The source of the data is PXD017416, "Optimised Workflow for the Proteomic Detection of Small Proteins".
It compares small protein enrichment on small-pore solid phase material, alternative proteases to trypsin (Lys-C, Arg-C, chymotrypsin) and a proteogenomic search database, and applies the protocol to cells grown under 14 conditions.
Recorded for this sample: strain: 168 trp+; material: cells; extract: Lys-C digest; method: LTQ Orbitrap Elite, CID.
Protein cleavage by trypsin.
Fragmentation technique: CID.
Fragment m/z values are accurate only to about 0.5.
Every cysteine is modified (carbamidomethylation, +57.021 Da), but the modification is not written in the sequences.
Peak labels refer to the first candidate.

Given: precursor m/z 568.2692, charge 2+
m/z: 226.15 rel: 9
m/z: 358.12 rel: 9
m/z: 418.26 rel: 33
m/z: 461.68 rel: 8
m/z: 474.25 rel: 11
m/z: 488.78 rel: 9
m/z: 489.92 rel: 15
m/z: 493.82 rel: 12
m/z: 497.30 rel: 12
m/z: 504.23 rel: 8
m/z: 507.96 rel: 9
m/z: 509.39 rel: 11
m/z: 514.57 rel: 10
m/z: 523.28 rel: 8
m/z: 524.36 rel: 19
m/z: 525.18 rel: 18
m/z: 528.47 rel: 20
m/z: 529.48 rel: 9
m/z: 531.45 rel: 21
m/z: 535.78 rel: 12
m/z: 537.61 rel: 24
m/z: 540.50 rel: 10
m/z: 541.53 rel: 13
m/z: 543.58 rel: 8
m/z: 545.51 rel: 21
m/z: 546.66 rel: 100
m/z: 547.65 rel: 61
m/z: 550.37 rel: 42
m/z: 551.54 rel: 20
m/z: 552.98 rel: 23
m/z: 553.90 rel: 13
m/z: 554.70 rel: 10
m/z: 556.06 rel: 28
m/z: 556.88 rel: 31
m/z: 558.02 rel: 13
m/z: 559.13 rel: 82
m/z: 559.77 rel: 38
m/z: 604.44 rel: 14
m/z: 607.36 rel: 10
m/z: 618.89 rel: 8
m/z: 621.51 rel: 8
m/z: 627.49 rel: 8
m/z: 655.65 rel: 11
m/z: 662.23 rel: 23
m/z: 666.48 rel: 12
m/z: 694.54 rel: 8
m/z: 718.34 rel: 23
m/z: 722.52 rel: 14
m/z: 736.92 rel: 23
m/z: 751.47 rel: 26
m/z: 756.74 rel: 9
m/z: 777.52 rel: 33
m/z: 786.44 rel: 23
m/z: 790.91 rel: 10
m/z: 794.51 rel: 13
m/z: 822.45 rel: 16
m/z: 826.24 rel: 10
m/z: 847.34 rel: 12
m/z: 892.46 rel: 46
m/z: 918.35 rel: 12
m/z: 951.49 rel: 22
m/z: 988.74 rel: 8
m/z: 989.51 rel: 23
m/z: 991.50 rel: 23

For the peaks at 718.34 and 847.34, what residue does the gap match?
Gap 129.00: glutamate (E), residue mass 129.04.

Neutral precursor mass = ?
1134.524 Da = 2 × (m/z − 1.00728).

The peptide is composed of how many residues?
The peptide is 10 residues long.

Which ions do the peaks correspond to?
418.26: y4
531.45: y5 +I
777.52: y7 +DM
892.46: y8 +D
991.50: y9 +V
474.25: b4
718.34: b6 +MI
847.34: b7 +E
918.35: b8 +A
989.51: b9 +A
226.15: b2-H2O
559.13: parent-H2O^2

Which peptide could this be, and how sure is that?
[Carbamyl]-TVDDMIEAAK
P(correct): 85%

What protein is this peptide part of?
Pyridoxine kinase (pdxK, P39610), residues 156 to 165.

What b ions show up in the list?
b4, b6, b7, b8 and b9.